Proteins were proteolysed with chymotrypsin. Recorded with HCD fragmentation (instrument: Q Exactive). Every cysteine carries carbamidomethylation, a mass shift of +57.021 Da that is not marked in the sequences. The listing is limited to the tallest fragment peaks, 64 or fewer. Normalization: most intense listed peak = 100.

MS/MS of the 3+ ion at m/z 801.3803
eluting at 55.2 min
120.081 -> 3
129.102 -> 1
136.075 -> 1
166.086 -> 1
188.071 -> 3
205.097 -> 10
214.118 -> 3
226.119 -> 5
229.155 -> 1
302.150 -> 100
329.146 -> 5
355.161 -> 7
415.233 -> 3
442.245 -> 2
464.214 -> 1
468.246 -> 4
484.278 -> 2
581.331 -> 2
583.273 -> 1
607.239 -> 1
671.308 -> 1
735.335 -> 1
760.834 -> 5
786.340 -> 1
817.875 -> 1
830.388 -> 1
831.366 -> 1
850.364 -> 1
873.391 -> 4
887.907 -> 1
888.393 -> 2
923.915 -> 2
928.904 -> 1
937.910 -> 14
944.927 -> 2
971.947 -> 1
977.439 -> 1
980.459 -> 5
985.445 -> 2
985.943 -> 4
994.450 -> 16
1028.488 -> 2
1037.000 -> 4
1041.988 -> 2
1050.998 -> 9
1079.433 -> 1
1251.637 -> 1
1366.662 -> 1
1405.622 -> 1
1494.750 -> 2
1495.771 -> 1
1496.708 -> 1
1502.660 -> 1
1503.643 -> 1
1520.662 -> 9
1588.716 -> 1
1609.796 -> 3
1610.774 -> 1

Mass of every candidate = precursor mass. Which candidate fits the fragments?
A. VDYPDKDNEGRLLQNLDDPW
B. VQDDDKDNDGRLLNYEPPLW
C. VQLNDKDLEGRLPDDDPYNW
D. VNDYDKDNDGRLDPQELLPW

D - VNDYDKDNDGRLDPQELLPW. Totals of matched b and y ions: 3 for A, 3 for B, 1 for C and 16 for D.

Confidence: secure, 99%
Annotation: 205.097 y1+, 302.150 y2+, 415.233 y3+, 214.118 b2+, 329.146 b3+, 607.239 b5+, 735.335 b6+, 850.364 b7+, 1079.433 b9+, 1405.622 b12+, 1520.662 b13+, 760.834 b13++, 873.391 b15++, 937.910 b16++, 994.450 b17++, 1050.998 b18++, 980.459 y8-NH3+, 1028.488 y17-H2O++, 1502.660 b13-H2O+, 1503.643 b13-NH3+, 928.904 b16-H2O++, 985.445 b17-H2O++, 985.943 b17-NH3++, 1041.988 b18-H2O++, 226.119 int(PQ), 355.161 int(PQE), 468.246 int(PQEL), 484.278 int(QELL), 581.331 int(PQELL), 136.075 immonium Y